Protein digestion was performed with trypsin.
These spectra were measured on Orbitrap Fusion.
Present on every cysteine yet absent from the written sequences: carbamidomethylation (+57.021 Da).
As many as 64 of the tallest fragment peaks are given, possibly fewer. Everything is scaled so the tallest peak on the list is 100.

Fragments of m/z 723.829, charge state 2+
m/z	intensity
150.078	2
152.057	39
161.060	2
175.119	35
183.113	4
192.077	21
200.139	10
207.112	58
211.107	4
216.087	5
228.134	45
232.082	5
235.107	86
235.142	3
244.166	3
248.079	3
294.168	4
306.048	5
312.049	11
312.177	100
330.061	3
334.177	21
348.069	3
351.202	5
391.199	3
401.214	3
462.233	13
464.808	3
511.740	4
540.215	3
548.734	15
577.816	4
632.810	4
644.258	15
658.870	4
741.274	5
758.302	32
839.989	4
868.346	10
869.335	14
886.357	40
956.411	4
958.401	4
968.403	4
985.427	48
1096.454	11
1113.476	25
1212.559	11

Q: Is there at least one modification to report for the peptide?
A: No, none.

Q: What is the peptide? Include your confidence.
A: AYVQVQNGCDHR (prob. 0.99)

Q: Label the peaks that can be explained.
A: 175.119: y1 | 200.139: int VQ-CO | 207.112: a2 | 228.134: int VQ | 235.107: b2 | 294.168: y2-H2O | 312.177: y2 | 334.177: b3 | 391.199: int YVQ | 462.233: b4 | 548.734: y9-NH3²⁺ | 644.258: y5 | 741.274: y6-NH3 | 758.302: y6 | 868.346: y7-H2O | 869.335: y7-NH3 | 886.357: y7 | 968.403: y8-NH3 | 985.427: y8 | 1096.454: y9-NH3 | 1113.476: y9 | 1212.559: y10

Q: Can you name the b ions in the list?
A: b2, b3 and b4.

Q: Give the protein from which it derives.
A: MiaB-like tRNA modifying enzyme (SPO0277, Q5LX67, Ruegeria pomeroyi), residues 139 to 150.

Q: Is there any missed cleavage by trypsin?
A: Count: 0.